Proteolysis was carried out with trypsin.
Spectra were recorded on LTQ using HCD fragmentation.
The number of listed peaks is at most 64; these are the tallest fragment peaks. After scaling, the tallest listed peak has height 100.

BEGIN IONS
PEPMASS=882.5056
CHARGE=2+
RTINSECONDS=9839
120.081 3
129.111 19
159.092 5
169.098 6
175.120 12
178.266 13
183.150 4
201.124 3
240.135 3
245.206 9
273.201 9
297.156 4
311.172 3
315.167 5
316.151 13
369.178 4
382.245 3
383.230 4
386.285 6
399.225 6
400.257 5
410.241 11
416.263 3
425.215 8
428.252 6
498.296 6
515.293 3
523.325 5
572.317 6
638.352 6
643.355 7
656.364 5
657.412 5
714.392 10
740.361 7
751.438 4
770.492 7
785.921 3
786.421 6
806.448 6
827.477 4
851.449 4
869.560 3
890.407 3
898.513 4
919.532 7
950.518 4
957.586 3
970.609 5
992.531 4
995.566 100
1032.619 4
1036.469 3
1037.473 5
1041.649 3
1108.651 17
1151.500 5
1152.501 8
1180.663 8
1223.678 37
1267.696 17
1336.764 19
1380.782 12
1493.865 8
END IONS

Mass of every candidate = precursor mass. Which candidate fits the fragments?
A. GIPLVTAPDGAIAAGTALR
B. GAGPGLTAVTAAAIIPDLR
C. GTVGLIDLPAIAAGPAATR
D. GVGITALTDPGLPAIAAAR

C, which is GTVGLIDLPAIAAGPAATR.

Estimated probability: 0.99
Matched peaks:
ion	m/z
internal PA	169.10
y1	175.12
internal TV	201.12
b3-H2O	240.14
b4-H2O	297.16
b4	315.17
internal GLID	399.23
a5	400.26
b5-H2O	410.24
b5	428.25
y5	515.29
b6-H2O	523.33
y6	572.32
b7-H2O	638.35
y7	643.36
b7	656.36
y8	714.39
b8-H2O	751.44
y9	827.48
y10	898.51
b10-H2O	919.53
y11	995.57
b11-H2O	1032.62
y12	1108.65
y13	1223.68
y14	1336.76